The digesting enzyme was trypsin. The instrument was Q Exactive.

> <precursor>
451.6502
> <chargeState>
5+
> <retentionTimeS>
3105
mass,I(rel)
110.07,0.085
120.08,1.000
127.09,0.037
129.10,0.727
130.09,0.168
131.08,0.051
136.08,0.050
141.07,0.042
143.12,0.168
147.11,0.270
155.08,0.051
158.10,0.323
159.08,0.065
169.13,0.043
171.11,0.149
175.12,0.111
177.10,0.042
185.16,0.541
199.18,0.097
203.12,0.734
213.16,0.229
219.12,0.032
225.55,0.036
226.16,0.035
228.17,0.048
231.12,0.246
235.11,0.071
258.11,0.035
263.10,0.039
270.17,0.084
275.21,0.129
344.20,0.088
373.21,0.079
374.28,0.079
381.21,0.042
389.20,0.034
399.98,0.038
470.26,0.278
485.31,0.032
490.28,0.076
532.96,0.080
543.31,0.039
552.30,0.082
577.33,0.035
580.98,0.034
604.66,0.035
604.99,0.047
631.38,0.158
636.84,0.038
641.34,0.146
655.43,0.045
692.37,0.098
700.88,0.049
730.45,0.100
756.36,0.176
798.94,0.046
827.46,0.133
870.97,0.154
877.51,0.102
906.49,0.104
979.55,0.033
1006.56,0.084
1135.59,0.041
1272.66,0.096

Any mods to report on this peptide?
Nope.

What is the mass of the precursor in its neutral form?
Applying (m/z − 1.00728) × 5 yields 2253.215 Da.

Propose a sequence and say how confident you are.
MVIVASGPVKHEEFVEQVKK 0.99

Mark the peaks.
ion	m/z
y1	147.11
y2	275.21
y3	374.28
y5	631.38
y6	730.45
y7	877.51
y8	1006.56
y9	1135.59
y10	1272.66
y10++	636.84
y11++	700.88
y13++	798.94
y13+++	532.96
y14++	827.46
y15++	870.97
y15+++	580.98
y16++	906.49
y16+++	604.66
b2	231.12
b3	344.20
y1-H2O	129.10
y1-NH3	130.09
y4-NH3	485.31
y11-NH3++	692.37
a2	203.12
int GP-CO	127.09
int AS-CO	131.08
int AS-H2O	141.07
int VA-CO	143.12
int GP	155.08
int AS	159.08
int VA	171.11
int VI-CO	185.16
int VI	213.16
int VK	228.17
int EQ	258.11
Imm-H	110.07
Imm-F	120.08
y16+++ M+1	604.99

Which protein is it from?
Peptidase M16 N-terminal domain-containing protein (A0A3Q7FAU0), residues 277 to 296.

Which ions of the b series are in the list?
b2 and b3.

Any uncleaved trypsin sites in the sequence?
Yes; the enzyme missed 2, after K10 and K19.

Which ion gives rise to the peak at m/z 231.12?
The ion observed at m/z 231.12 is b2. It represents the first 2 residues (MV), charge 1+.